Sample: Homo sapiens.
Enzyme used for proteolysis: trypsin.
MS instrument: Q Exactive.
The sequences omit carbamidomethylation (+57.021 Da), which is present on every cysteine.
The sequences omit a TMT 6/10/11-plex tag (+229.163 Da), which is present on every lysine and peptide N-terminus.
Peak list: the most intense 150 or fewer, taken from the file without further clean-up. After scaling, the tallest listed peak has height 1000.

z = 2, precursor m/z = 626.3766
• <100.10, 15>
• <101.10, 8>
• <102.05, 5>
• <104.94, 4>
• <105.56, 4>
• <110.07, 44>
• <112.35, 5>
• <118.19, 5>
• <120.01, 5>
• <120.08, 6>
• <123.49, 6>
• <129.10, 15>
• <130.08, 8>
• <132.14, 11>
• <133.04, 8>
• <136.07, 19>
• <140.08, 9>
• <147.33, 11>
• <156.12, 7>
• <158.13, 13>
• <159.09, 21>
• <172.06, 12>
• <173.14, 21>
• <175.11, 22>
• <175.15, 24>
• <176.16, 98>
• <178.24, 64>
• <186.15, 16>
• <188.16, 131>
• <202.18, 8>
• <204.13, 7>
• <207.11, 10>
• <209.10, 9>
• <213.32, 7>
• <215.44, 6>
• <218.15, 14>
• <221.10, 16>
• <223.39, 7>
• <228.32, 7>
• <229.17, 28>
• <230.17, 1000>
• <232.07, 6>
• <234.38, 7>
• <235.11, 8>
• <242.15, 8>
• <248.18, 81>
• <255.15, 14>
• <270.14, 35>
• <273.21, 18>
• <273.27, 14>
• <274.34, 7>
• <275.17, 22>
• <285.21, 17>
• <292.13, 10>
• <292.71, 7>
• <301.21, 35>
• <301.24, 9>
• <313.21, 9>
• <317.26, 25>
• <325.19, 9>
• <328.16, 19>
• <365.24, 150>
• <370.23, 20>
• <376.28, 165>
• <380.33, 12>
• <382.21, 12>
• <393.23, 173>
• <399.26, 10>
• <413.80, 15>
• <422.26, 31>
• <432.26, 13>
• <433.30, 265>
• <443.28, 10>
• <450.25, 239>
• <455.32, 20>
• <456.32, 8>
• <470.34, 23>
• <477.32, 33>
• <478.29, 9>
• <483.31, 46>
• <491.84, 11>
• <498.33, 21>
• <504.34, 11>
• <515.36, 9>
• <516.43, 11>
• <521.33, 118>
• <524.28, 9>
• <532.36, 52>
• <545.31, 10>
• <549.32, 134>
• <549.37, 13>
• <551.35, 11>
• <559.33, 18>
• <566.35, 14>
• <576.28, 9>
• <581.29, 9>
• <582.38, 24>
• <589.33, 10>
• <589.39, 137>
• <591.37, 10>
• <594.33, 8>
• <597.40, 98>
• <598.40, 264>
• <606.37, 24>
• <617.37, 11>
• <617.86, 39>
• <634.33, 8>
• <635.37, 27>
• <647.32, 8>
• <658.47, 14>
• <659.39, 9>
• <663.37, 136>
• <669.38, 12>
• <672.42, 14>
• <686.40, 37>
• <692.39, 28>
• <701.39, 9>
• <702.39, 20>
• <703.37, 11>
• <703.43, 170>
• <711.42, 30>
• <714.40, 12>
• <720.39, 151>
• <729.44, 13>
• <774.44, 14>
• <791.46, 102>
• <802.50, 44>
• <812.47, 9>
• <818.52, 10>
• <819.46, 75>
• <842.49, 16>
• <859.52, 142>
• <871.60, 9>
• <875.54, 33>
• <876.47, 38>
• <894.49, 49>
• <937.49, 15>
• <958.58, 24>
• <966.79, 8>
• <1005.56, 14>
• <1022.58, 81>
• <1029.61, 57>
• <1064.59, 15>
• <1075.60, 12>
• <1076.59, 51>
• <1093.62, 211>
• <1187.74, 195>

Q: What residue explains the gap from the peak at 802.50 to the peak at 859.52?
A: Gap: 57.02 | Match: glycine (G) | Residue mass: 57.02

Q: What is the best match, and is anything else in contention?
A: YGVNGVGK, probability 99%

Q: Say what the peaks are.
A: 376.28 = y1 | 433.30 = y2 | 532.36 = y3 | 589.39 = y4 | 703.43 = y5 | 802.50 = y6 | 859.52 = y7 | 393.23 = b1 | 450.25 = b2 | 549.32 = b3 | 663.37 = b4 | 720.39 = b5 | 819.46 = b6 | 876.47 = b7 | 686.40 = y5-NH3 | 842.49 = y7-NH3 | 703.37 = b5-NH3 | 365.24 = a1 | 422.26 = a2 | 521.33 = a3 | 635.37 = a4 | 692.39 = a5 | 791.46 = a6 | 617.37 = parent-H2O++ | 617.86 = parent-NH3++ | 328.16 = int GVNG | 230.17 = intact tag

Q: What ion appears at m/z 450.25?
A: m/z 450.25 is assigned as b2, that is, the first 2 residues (YG), charge 1+.